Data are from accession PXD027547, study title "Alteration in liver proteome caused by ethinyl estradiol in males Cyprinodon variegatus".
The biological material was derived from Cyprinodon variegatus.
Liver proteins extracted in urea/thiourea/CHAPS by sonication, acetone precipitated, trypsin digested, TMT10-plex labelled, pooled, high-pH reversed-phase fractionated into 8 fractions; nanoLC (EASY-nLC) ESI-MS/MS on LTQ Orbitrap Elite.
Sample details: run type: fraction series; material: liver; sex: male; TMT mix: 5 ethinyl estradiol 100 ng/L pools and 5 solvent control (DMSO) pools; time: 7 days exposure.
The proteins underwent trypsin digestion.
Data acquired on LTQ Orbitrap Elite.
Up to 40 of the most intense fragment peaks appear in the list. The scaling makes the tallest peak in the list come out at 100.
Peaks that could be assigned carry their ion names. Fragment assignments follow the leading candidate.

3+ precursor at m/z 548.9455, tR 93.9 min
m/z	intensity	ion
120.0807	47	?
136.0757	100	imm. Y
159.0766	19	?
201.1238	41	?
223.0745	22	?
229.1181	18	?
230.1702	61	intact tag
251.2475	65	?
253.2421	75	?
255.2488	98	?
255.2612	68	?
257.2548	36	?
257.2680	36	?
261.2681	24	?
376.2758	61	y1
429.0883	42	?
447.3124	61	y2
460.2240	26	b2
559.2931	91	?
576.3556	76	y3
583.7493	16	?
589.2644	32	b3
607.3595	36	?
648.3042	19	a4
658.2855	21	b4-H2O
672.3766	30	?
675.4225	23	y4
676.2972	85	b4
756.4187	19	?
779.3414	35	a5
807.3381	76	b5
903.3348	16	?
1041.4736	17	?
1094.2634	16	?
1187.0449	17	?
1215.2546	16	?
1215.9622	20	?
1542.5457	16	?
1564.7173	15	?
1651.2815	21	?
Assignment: (+229.16)-DDESMYVEAK(+229.16) [0.99]
Modifications: a TMT 6/10/11-plex tag on the N-terminus and a TMT 6/10/11-plex tag on K10 | Chemical formula: C65[13C]8H115N13[15N]2O25S | Bond coverage: 8 of 9 | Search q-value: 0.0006 | Residues the ladder does not order: D1-D2